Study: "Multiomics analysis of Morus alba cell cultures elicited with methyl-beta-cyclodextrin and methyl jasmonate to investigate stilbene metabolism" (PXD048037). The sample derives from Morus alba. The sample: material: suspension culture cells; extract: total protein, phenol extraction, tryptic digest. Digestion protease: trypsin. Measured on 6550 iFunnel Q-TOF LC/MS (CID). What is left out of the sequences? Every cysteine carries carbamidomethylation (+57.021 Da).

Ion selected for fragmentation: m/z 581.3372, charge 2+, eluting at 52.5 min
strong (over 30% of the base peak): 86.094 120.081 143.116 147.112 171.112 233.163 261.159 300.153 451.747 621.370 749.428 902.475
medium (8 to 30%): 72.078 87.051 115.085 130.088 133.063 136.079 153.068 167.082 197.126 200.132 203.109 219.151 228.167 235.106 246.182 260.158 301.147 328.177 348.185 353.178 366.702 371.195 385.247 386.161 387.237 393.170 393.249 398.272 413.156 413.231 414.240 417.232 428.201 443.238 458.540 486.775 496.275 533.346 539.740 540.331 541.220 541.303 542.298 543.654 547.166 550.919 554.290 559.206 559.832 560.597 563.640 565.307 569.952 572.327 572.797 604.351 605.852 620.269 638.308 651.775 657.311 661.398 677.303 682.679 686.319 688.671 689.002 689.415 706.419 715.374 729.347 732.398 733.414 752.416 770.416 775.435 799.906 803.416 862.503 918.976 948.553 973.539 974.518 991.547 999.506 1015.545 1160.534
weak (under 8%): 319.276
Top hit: GLEIQGK[Carbamyl]FVK
Match confidence: 90%
Mods: carbamylation on K7
Calculated mass: 1160.6554 Da
Cleavages seen: 7 of 9
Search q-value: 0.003
Peak annotations:
- 300.15: b3
- 621.37: y5
- 171.11: b2
- 749.43: y6
- 147.11: y1
- 143.12: a2
- 86.09: imm L/I
- 120.08: imm F
- 541.30: b5
- 732.40: y6-NH3
- 991.55: y8
- 72.08: imm V
- 973.54: y8-H2O
- 246.18: y2
- 496.28: y8 2+
- 572.33: precursor-H2O 2+
- 413.23: b4
- 862.50: y7
- 974.52: y8-NH3
- 393.25: y3
- 604.35: y5-NH3
- 228.17: y2-H2O
- 130.09: y1-NH3
- 1015.55: b9
- 366.70: y6-NH3 2+